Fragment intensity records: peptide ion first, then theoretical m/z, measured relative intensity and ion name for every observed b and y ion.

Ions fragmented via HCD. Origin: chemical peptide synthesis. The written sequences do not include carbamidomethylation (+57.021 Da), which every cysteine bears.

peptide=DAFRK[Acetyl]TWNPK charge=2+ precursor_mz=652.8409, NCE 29
- 147.113|9 (y(1))
- 187.071|3 (b(2))
- 244.166|87 (y(2))
- 358.208|13 (y(3))
- 474.240|3 (b(7)^2+)
- 490.241|4 (b(4))
- 531.262|4 (b(8)^2+)
- 544.288|3 (y(4))
- 559.809|4 (y(8)^2+)
- 579.788|3 (b(9)^2+)
- 595.327|43 (y(9)^2+)
- 645.336|4 (y(5))
- 660.346|4 (b(5))
- 761.394|12 (b(6))
- 815.441|4 (y(6))
- 947.473|23 (b(7))
- 1061.516|100 (b(8))

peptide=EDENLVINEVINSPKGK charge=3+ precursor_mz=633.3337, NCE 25
- 147.113|1 (y(1))
- 204.134|4 (y(2))
- 245.077|8 (b(2))
- 315.682|1 (y(6)^2+)
- 372.224|3 (y(7)^2+)
- 374.119|3 (b(3))
- 421.758|2 (y(8)^2+)
- 429.282|5 (y(4))
- 486.280|4 (y(9)^2+)
- 488.162|2 (b(4))
- 516.314|5 (y(5))
- 543.301|29 (y(10)^2+)
- 599.843|100 (y(11)^2+)
- 601.246|7 (b(5))
- 630.357|15 (y(6))
- 649.377|97 (y(12)^2+)
- 700.315|4 (b(6))
- 705.919|25 (y(13)^2+)
- 743.441|21 (y(7))
- 762.941|17 (y(14)^2+)
- 813.399|1 (b(7))
- 827.462|12 (y(15)^2+)
- 842.509|8 (y(8))
- 884.976|4 (y(16)^2+)
- 971.552|6 (y(9))
- 1056.484|2 (b(9))
- 1085.595|9 (y(10))
- 1198.679|4 (y(11))

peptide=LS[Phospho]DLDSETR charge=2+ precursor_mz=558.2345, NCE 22
- 175.119|14 (y(1))
- 276.167|44 (y(2))
- 281.090|31 (b(2))
- 360.680|6 (y(6)^2+)
- 396.117|14 (b(3))
- 405.209|12 (y(3))
- 492.241|66 (y(4))
- 607.268|100 (y(5))
- 624.228|17 (b(5))
- 720.352|44 (y(6))
- 835.379|62 (y(7))
- 1002.378|46 (y(8))

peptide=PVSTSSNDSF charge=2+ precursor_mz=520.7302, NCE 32
- 166.086|100 (y(1))
- 197.128|15 (b(2))
- 253.118|22 (y(2))
- 284.160|10 (b(3))
- 385.208|4 (b(4))
- 472.240|10 (b(5))
- 559.272|4 (b(6))
- 673.315|6 (b(7))
- 788.342|23 (b(8))

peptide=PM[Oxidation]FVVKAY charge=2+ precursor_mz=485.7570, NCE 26
- 182.081|100 (y(1))
- 245.095|59 (b(2))
- 253.118|46 (y(2))
- 359.701|4 (b(6)^2+)
- 381.213|31 (y(3))
- 392.164|18 (b(3))
- 395.220|56 (b(7)^2+)
- 437.231|8 (y(7)^2+)
- 480.282|16 (y(4))
- 491.232|33 (b(4))
- 579.350|13 (y(5))
- 590.301|44 (b(5))
- 718.396|20 (b(6))
- 726.419|62 (y(6))
- 789.433|17 (b(7))
- 873.454|21 (y(7))

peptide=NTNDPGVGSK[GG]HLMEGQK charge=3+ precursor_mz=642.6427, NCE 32
- 147.113|10 (y(1))
- 216.098|17 (b(2))
- 332.193|11 (y(3))
- 445.168|4 (b(4))
- 461.235|5 (y(4))
- 542.782|3 (y(8)^2+)
- 586.298|4 (y(9)^2+)
- 592.276|11 (y(5))
- 614.809|17 (y(10)^2+)
- 664.343|10 (y(11)^2+)
- 692.854|18 (y(12)^2+)
- 705.360|9 (y(6))
- 741.380|100 (y(13)^2+)
- 798.894|8 (y(14)^2+)
- 842.419|15 (y(7))
- 855.915|6 (y(15)^2+)
- 1228.610|16 (y(10))
- 1384.700|5 (y(12))

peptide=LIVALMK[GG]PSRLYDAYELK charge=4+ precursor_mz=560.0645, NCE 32
- 147.113|12 (y(1))
- 227.175|25 (b(2))
- 260.197|22 (y(2))
- 326.244|5 (b(3))
- 389.239|4 (y(3))
- 397.281|10 (b(4))
- 452.238|5 (y(11)^3+)
- 510.365|4 (b(5))
- 532.951|6 (y(12)^3+)
- 552.303|4 (y(4))
- 576.631|8 (y(13)^3+)
- 614.326|8 (y(14)^3+)
- 623.340|10 (y(5))
- 629.327|5 (y(10)^2+)
- 638.005|3 (y(15)^3+)
- 671.028|3 (y(16)^3+)
- 677.854|100 (y(11)^2+)
- 738.367|4 (y(6))
- 798.923|28 (y(12)^2+)
- 864.443|38 (y(13)^2+)
- 920.985|28 (y(14)^2+)
- 956.503|28 (y(15)^2+)
- 1354.700|2 (y(11))

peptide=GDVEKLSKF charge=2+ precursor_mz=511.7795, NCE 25
- 166.086|47 (y(1))
- 173.056|17 (b(2))
- 272.124|26 (b(3))
- 294.181|17 (y(2))
- 376.221|5 (y(6)^2+)
- 381.213|26 (y(3))
- 401.167|17 (b(4))
- 425.755|100 (y(7)^2+)
- 429.240|20 (b(8)^2+)
- 483.269|19 (y(8)^2+)
- 494.297|20 (y(4))
- 529.262|8 (b(5))
- 622.392|35 (y(5))
- 642.346|31 (b(6))
- 729.378|47 (b(7))
- 751.435|62 (y(6))
- 850.503|16 (y(7))
- 857.473|32 (b(8))

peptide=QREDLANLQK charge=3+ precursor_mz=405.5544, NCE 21
- 147.113|12 (y(1))
- 251.653|6 (y(4)^2+)
- 265.122|32 (b(4)^2+)
- 275.171|13 (y(2))
- 287.171|10 (y(5)^2+)
- 321.664|20 (b(5)^2+)
- 343.713|1 (y(6)^2+)
- 357.182|12 (b(6)^2+)
- 388.255|25 (y(3))
- 414.210|9 (b(3))
- 502.298|100 (y(4))
- 529.237|76 (b(4))
- 534.775|1 (b(9)^2+)
- 543.799|6 (y(9)^2+)
- 573.336|70 (y(5))
- 642.321|64 (b(5))
- 686.420|6 (y(6))
- 713.358|15 (b(6))
- 827.401|8 (b(7))
- 940.485|2 (b(8))

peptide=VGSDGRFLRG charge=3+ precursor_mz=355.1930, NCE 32
- 157.097|4 (b(2))
- 232.140|5 (y(2))
- 324.701|9 (y(5)^2+)
- 345.224|10 (y(3))
- 353.211|87 (y(6)^2+)
- 410.725|5 (y(7)^2+)
- 454.241|26 (y(8)^2+)
- 482.752|100 (y(9)^2+)
- 492.293|28 (y(4))

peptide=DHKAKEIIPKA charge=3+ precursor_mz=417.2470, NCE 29
- 218.150|15 (y(2))
- 253.093|54 (b(2))
- 271.189|2 (y(5)^2+)
- 290.664|24 (b(5)^2+)
- 315.203|100 (y(3))
- 355.185|22 (b(6)^2+)
- 381.188|7 (b(3))
- 399.758|3 (y(7)^2+)
- 411.727|38 (b(7)^2+)
- 428.287|24 (y(4))
- 435.276|4 (y(8)^2+)
- 452.225|12 (b(4))
- 468.269|76 (b(8)^2+)
- 499.324|27 (y(9)^2+)
- 516.795|20 (b(9)^2+)
- 541.371|10 (y(5))
- 567.853|2 (y(10)^2+)
- 580.320|6 (b(5))
- 580.843|3 (b(10)^2+)
- 670.413|7 (y(6))
- 709.363|5 (b(6))
- 798.508|1 (y(7))
- 822.447|11 (b(7))
- 935.531|11 (b(8))